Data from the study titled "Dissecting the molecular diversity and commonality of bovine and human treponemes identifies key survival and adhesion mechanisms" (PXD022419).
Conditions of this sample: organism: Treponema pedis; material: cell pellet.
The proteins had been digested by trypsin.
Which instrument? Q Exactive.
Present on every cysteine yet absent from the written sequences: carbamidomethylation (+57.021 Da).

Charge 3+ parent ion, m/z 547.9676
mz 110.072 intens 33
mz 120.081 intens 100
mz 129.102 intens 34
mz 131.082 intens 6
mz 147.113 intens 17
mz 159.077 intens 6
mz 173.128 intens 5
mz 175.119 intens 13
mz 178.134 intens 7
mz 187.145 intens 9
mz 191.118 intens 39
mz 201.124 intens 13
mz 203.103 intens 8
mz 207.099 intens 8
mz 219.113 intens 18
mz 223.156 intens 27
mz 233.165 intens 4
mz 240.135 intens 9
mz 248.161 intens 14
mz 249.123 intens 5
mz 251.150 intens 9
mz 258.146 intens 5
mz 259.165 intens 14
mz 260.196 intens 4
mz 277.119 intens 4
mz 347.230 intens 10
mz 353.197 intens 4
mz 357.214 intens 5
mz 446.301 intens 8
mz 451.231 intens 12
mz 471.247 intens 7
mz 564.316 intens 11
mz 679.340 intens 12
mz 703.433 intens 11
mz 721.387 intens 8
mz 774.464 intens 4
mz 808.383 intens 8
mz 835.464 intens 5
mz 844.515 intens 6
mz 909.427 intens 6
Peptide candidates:
1. AFISGFTGSAGTVVVTK, probability 0.90
PTMs: none
Chemical formula: C75H120N18O23
Precursor error: +2.2 ppm
Protein match: Peptidase, M24 (TPE_1651, S6A0D7)
Location: 47-63
Observed mass: 1640.881 Da
Order taken from the database: A1-F2, I3-S9, G11-V13
Assignments:
- y1, 147.113
- y2, 248.161
- y3, 347.230
- y4, 446.301
- y7, 703.433
- y8, 774.464
- b2, 219.113
- y1-H2O, 129.102
- a2, 191.118
- TG-CO internal, 131.082
- TG internal, 159.077
- IS-CO internal, 173.128
- IS internal, 201.124
- ISG-H2O internal, 240.135
- FT internal, 249.123
- ISG internal, 258.146
- GTVV internal, 357.214
- imm(F), 120.081
Probably mixed in: AKFEQMTEDLFER, charge 3, m/z 548.60; its peaks: y1 175.119, y3 451.231, y4 564.316, y5 679.340, y6 808.383, y7 909.427